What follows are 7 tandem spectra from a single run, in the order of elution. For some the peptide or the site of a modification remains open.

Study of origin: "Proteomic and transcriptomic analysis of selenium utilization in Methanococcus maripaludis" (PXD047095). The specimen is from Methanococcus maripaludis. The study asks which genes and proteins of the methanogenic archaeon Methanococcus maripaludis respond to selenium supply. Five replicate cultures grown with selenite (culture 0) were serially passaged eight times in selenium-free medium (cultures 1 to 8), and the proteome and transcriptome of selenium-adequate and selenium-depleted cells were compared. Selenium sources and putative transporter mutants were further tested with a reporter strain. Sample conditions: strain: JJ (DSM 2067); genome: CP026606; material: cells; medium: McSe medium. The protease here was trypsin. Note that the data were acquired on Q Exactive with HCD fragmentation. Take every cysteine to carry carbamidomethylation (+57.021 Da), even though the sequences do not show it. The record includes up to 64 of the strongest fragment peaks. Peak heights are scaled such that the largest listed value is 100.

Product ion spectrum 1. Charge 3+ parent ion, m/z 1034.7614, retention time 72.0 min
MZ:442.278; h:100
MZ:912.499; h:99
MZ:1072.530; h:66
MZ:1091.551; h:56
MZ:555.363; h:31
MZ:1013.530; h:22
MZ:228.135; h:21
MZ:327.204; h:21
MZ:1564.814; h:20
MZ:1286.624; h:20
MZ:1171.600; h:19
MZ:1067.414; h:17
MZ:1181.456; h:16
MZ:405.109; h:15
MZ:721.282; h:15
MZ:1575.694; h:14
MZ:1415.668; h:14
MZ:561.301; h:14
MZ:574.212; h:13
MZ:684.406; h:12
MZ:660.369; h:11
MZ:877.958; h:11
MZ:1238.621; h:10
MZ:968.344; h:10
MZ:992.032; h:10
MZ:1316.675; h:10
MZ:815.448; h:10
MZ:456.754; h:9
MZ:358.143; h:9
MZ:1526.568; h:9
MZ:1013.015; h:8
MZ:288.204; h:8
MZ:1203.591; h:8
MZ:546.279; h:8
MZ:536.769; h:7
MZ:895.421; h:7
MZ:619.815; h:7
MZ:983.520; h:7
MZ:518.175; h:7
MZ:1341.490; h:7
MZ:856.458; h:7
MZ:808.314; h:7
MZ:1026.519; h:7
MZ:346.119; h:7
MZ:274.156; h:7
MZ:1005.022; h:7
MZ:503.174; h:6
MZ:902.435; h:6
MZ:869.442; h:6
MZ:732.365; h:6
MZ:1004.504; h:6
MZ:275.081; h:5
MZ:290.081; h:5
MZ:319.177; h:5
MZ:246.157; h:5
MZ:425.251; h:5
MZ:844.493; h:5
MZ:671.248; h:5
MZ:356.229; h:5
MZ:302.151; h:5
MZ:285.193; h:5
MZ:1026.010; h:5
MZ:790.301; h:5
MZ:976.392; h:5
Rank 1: MSHM(ox)AFSCVNCGQCEDVCPMEIPVAR at M+1 - 75%; M(ox)SHMAFSCVNCGQCEDVCPMEIPVAR at M+1 - 20%
The fragments leave the site open.
Peak identities under the best match: 246.157 [y2]; 275.081 [int. NC]; 290.081 [int. CE]; 346.119 [int. CGQ]; 358.143 [int. PME]; 405.109 [int. CED]; 425.251 [y4-NH3]; 442.278 [y4]; 456.754 [y8 2+]; 503.174 [b4]; 518.175 [int. CPME]; 536.769 [y9 2+]; 555.363 [y5]; 574.212 [b5]; 671.248 [b11 2+]; 684.406 [y6]; 721.282 [b6]; 790.301 [b7-H2O]; 808.314 [b7]; 815.448 [y7]; 912.499 [y8]; 968.344 [b8]; 1067.414 [b9]; 1072.530 [y9]; 1171.600 [y10]; 1181.456 [b10]; 1286.624 [y11]; 1341.490 [b11]; 1415.668 [y12]; 1526.568 [b13]; 1575.694 [y13]

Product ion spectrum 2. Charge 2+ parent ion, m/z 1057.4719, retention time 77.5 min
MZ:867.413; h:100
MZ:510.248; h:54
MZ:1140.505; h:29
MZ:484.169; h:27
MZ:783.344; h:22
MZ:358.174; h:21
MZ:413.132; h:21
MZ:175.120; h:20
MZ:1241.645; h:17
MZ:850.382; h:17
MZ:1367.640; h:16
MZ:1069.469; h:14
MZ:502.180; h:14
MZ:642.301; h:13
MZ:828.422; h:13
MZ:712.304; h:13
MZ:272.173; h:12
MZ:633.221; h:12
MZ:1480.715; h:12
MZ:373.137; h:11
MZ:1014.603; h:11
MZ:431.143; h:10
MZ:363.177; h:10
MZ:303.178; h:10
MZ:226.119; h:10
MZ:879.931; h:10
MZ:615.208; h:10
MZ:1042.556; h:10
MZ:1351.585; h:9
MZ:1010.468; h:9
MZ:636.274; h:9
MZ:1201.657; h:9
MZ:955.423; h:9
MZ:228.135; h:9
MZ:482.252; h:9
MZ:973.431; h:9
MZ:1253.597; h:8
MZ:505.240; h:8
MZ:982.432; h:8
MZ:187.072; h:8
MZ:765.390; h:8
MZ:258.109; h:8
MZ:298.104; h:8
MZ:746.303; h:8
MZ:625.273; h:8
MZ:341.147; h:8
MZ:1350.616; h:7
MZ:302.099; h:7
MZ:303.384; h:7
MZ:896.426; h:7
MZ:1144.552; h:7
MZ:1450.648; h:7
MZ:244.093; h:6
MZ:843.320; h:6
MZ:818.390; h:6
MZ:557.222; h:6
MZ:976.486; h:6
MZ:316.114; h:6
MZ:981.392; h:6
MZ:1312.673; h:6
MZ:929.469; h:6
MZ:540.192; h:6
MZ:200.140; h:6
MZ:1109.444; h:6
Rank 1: AESM(ox)VEVEIQGDFDEDQR at M+1 - 60%
Peak identities: 175.120 [y1]; 303.178 [y2]; 981.392 [y8]; 1109.444 [y9]; 1351.585 [y11]; 1450.648 [y12]

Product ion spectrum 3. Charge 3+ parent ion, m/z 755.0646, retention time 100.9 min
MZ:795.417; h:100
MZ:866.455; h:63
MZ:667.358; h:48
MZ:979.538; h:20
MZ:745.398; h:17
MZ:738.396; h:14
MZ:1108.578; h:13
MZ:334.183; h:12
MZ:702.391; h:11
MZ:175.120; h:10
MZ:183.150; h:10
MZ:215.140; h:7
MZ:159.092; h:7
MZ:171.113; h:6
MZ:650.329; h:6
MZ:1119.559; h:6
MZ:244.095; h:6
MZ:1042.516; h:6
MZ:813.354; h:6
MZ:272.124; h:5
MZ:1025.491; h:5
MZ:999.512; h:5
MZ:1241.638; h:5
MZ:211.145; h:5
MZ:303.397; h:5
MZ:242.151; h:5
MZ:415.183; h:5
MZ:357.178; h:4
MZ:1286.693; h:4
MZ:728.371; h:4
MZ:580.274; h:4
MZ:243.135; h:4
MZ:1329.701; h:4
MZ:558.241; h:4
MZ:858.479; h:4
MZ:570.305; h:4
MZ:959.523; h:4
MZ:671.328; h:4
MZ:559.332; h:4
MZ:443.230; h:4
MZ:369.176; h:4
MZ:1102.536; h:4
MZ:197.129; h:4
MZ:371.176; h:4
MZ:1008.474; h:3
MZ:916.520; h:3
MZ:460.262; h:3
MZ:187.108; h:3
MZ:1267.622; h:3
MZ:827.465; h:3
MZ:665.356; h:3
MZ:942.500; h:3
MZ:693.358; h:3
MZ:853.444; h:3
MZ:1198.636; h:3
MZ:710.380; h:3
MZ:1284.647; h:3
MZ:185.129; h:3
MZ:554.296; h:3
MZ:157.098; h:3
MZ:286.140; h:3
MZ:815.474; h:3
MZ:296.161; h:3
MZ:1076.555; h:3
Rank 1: GVDK(succ)KLEDGIEIAGAPTFFR - 50%; GVDKK(succ)LEDGIEIAGAPTFFR - 40%
The fragments leave the site open.
Peak identities under the best match: 157.098 [b2]; 171.113 [int. GI]; 175.120 [y1]; 185.129 [int. IA]; 215.140 [int. LE-CO]; 242.151 [int. IAG]; 243.135 [int. LE]; 272.124 [b3]; 286.140 [int. DGI]; 334.183 [y5 2+]; 415.183 [int. LEDG]; 570.305 [y4]; 650.329 [y5-NH3]; 667.358 [y5]; 738.396 [y6]; 795.417 [y7]; 866.455 [y8]; 979.538 [y9]; 1025.491 [b9-NH3]; 1042.516 [b9]; 1108.578 [y10]; 1284.647 [b11]

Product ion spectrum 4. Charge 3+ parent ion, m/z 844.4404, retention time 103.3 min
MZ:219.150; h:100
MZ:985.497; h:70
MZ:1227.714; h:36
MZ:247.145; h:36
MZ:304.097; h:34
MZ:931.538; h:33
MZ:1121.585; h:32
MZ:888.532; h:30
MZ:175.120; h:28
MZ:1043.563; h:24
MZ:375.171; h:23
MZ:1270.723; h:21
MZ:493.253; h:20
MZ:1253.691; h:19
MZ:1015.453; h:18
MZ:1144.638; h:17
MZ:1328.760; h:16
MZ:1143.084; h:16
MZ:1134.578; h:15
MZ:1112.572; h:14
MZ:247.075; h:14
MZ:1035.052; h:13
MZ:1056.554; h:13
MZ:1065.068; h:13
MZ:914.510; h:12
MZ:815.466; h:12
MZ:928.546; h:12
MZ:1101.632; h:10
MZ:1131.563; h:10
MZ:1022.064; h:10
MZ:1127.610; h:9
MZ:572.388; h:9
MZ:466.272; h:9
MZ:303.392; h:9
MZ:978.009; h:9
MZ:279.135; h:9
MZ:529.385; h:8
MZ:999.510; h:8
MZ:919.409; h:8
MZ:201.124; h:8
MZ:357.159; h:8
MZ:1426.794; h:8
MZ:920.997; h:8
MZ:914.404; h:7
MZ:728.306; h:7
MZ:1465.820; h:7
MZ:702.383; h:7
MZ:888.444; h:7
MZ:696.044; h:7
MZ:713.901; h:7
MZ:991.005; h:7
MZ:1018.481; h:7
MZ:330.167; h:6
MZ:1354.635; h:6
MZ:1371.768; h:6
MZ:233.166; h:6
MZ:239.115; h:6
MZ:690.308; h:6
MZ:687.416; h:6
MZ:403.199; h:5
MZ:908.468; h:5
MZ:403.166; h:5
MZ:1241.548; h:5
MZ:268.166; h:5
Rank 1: FVSSLDAMTAHTPEIPFDLIK(carb)R - 40%
Peak identities: 175.120 [y1]; 219.150 [a2]; 247.145 [b2]; 375.171 [int. AMTA]; 403.199 [b4-H2O]; 466.272 [y7 2+]; 572.388 [y4]; 687.416 [y5]; 914.510 [y7-NH3]; 931.538 [y7]; 991.005 [y17-NH3 2+]; 999.510 [y17 2+]; 1134.578 [y20-NH3 2+]; 1143.084 [y20 2+]; 1253.691 [y10-NH3]; 1270.723 [y10]; 1371.768 [y11]

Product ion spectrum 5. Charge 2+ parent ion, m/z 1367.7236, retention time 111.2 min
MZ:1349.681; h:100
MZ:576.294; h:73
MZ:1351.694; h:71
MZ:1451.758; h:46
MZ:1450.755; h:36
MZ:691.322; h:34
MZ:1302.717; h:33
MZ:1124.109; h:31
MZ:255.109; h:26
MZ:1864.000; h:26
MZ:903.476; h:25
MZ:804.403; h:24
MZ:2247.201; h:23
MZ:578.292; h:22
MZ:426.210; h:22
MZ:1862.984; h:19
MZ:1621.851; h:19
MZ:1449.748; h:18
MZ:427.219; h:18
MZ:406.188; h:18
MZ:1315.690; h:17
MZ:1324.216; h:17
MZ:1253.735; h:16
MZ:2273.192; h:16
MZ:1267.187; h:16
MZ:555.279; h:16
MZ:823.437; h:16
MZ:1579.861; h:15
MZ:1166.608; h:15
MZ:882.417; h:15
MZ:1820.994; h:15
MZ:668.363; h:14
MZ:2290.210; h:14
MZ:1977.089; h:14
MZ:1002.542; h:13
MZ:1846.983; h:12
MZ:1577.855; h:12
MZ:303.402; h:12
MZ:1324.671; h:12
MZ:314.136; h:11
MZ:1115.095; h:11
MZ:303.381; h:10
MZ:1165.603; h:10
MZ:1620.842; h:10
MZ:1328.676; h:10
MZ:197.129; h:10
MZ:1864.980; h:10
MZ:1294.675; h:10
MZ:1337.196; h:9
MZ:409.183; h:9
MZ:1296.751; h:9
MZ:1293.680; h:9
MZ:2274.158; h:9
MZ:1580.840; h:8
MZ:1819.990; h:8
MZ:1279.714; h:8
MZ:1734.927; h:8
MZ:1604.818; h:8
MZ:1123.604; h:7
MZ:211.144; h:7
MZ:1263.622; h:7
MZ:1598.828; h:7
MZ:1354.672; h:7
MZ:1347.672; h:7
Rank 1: MAGTKPSELGALKVGQ(deam)YVVIDGIACR - 70%
Peak identities: 314.136 [int. PSE]; 406.188 [y3]; 427.219 [int. PSEL]; 555.279 [int. PSELGA]; 576.294 [y5]; 691.322 [y6]; 804.403 [y7]; 903.476 [y8]; 1002.542 [y9]; 1115.095 [y21-NH3 2+]; 1123.604 [y21 2+]; 1165.603 [y10]; 1166.608 [y10 13C]; 1293.680 [y25-NH3 2+]; 1351.694 [y12]; 1450.755 [y13]; 1451.758 [y13 13C]; 1819.990 [y17]; 1820.994 [y17 13C]

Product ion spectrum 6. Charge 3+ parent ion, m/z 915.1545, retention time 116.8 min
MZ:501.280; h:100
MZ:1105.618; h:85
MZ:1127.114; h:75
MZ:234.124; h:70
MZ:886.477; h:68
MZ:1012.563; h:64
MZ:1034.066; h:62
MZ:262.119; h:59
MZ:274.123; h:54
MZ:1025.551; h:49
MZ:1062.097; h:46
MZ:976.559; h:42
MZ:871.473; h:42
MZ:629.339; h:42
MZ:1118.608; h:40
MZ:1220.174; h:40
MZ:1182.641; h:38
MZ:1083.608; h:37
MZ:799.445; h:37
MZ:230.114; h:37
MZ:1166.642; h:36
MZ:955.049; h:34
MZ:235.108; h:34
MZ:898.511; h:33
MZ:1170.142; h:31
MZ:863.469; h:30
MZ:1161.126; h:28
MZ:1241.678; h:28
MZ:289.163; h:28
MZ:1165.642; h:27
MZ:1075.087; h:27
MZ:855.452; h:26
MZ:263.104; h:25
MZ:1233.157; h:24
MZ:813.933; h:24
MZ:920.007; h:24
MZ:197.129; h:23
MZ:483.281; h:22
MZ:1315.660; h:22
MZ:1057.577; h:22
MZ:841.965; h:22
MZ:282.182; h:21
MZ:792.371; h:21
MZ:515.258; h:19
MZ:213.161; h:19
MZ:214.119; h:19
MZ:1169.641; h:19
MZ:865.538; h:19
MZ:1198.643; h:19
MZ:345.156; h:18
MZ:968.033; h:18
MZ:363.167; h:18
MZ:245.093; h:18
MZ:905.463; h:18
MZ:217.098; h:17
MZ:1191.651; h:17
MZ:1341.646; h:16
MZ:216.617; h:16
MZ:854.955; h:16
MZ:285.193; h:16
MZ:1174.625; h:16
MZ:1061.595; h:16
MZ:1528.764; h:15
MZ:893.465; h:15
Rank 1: NFTQSVDLIVNLK(carb)ELDLSRPENR - 80%
Peak identities: 234.124 [a2]; 245.093 [b2-NH3]; 262.119 [b2]; 289.163 [y2]; 345.156 [b3-H2O]; 363.167 [b3]; 515.258 [y4]; 813.933 [y13 2+]; 854.955 [y14-NH3 2+]; 855.452 [y14-NH3 2+ 13C]; 863.469 [y14 2+]; 871.473 [y7]; 920.007 [y15 2+]; 968.033 [y16-NH3 2+]; 976.559 [y16 2+]; 1025.551 [y17-NH3 2+]; 1034.066 [y17 2+]; 1075.087 [y18-NH3 2+]; 1083.608 [y18 2+]; 1118.608 [y19-NH3 2+]; 1127.114 [y19 2+]; 1182.641 [y20-NH3 2+]; 1233.157 [y21-NH3 2+]; 1241.678 [y21 2+]

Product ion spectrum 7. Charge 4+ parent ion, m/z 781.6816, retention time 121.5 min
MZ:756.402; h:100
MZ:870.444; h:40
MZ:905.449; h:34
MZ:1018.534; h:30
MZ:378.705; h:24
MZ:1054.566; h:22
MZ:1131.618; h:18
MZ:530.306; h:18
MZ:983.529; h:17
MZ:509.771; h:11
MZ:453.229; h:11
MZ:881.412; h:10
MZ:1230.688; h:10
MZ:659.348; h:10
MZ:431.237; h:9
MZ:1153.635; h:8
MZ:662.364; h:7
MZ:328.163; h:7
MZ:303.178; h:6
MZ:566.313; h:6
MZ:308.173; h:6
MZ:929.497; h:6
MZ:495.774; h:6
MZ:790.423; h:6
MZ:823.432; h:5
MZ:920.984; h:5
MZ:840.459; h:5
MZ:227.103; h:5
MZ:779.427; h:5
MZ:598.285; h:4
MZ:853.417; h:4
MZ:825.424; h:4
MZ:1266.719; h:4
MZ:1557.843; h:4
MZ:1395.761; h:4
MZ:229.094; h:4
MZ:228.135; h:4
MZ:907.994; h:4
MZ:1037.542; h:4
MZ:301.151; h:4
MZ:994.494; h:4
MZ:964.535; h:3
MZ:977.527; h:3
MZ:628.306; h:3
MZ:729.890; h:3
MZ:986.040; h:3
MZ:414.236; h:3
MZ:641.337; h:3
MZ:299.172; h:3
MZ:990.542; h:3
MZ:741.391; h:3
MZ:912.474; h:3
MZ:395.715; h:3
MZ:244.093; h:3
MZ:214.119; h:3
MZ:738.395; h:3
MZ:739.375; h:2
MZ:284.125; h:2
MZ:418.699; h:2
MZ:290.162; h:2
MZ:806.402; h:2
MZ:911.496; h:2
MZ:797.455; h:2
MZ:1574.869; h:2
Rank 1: GLHPSGLQDILVNNVK(carb)ELVALNPEVQGAR - 90%
Intensity explained: 88%
Peak identities: 214.119 [int. VN]; 227.103 [int. PE]; 228.135 [int. LN]; 229.094 [int. NN]; 244.093 [int. QD]; 290.162 [b3-H2O]; 299.172 [int. GLQ]; 301.151 [int. K(carb)E]; 303.178 [y3]; 308.173 [b3]; 328.163 [int. VNN]; 378.705 [y7 2+]; 395.715 [b8 2+]; 414.236 [int. K(carb)EL]; 431.237 [y4]; 453.229 [b9 2+]; 509.771 [b10 2+]; 530.306 [y5]; 566.313 [b11 2+]; 598.285 [int. PSGLQD]; 641.337 [y6-H2O]; 659.348 [y6]; 662.364 [b7]; 729.890 [b14 2+]; 738.395 [y7-H2O]; 739.375 [y7-NH3]; 756.402 [y7]; 779.427 [b15 2+]; 790.423 [b8]; 853.417 [y8-NH3]; 870.444 [y8]; 905.449 [b9]; 920.984 [b17-NH3 2+]; 929.497 [b17 2+]; 977.527 [b18-NH3 2+]; 983.529 [y9]; 986.040 [b18 2+]; 990.542 [a10]; 1018.534 [b10]; 1037.542 [y10-NH3]; 1054.566 [y10]; 1131.618 [b11]; 1153.635 [y11]; 1230.688 [b12]; 1266.719 [y12]; 1395.761 [y13]; 1557.843 [b15]